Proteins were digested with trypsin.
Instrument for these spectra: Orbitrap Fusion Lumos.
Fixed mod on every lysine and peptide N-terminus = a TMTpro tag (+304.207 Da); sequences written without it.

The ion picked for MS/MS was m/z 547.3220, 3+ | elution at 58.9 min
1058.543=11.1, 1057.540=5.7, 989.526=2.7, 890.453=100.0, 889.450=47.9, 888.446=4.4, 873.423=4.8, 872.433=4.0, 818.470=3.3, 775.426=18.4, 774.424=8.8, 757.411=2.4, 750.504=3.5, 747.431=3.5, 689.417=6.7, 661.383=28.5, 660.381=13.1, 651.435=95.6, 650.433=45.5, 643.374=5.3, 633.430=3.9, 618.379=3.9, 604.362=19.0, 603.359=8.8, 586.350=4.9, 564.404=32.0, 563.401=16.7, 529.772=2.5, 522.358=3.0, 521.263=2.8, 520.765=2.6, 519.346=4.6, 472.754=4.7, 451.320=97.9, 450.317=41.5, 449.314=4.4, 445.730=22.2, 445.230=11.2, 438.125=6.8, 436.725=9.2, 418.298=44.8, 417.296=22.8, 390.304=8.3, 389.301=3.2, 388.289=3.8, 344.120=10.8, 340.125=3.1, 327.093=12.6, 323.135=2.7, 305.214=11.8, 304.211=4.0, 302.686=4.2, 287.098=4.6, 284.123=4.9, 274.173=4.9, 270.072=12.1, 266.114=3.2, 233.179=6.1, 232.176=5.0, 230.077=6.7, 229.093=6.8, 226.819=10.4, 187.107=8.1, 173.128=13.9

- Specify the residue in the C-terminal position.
  K, lysine.

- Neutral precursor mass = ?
  The expression (m/z − 1.00728) × 3 evaluates to 1638.944 Da.

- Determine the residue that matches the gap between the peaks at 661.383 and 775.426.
  Measured gap 114.043 versus residue mass 114.043: a match to asparagine (N).

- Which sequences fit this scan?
  #1 LEGGNDVSLK (prob. 0.99)

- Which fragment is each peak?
  y1+: 451.320
y2+: 564.404
y3+: 651.435
y4+: 750.504
b1+: 418.298
b3+: 604.362
b4+: 661.383
b5+: 775.426
b6+: 890.453
b7+: 989.526
y3-H2O+: 633.430
b3-H2O+: 586.350
b4-H2O+: 643.374
b5-H2O+: 757.411
b6-NH3+: 873.423
b8-H2O+: 1058.543
a1+: 390.304
a2+: 519.346
a5+: 747.431
internal VS: 187.107
internal GGN: 229.093
internal ND: 230.077
internal GND: 287.098
internal GGND: 344.120
intact tag: 305.214